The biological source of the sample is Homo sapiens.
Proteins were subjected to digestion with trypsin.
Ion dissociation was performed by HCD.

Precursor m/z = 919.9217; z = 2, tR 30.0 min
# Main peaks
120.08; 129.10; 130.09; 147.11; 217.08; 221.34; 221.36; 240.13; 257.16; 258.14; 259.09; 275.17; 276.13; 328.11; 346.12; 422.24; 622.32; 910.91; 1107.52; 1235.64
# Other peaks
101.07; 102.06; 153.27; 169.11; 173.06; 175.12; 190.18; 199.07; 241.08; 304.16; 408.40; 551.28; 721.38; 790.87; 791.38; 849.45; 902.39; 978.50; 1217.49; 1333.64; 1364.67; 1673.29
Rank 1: EESEEKEEQVAEFQK - almost certain, 99%
Modified residues: none; Formula: C77H119N19O33; Calculated mass: 1837.8218 Da; Source protein: Tryptophan 2,3-dioxygenase (TDO2, P48775); Location: 245-259; Protein's organism: Homo sapiens; Observed mass: 1837.829 Da; Residues whose order the peaks leave open: none
Peak annotations: 101.07 = imm(Q); 102.06 = a1; 120.08 = imm(F); 129.10 = y1-H2O; 130.09 = y1-NH3; 147.11 = y1; 199.07 = int ES-H2O; 217.08 = int ES; 241.08 = b2-H2O; 257.16 = y2-H2O; 258.14 = y2-NH3; 259.09 = b2; 275.17 = y2; 276.13 = int FQ; 328.11 = b3-H2O; 346.12 = b3; 422.24 = y3; 551.28 = y4; 622.32 = y5; 721.38 = y6; 790.87 = y13^2; 849.45 = y7; 910.91 = precursor-H2O^2; 978.50 = y8; 1107.52 = y9; 1235.64 = y10; 1364.67 = y11